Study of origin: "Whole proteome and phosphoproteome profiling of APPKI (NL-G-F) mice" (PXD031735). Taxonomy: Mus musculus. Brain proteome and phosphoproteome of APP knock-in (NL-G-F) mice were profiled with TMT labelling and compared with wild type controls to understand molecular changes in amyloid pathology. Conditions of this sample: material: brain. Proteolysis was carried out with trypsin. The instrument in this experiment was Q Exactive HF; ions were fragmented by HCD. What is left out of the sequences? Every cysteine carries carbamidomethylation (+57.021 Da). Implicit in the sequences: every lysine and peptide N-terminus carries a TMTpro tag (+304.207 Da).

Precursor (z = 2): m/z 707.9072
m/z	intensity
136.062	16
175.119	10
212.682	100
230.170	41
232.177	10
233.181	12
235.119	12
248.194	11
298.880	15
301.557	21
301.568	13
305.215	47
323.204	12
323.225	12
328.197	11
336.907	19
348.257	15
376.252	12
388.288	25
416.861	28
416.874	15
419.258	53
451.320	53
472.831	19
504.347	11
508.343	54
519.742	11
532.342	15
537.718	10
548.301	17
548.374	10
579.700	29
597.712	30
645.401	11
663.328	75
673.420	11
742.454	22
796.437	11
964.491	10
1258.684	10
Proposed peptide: NISSEEK
Confidence: 0.95
Modified residues: only the fixed ones; Chemical formula: C48[13C]14H105N11[15N]4O21; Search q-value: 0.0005; Taxon: Mus musculus; Observed mass: 1413.800 Da; Residues the ladder does not order: S4-E6
Annotation:
419.258 b(1)
451.320 y(1)
305.215 cleaved tag
532.342 b(2)
504.347 a(2)
796.437 y(4)
964.491 b(6)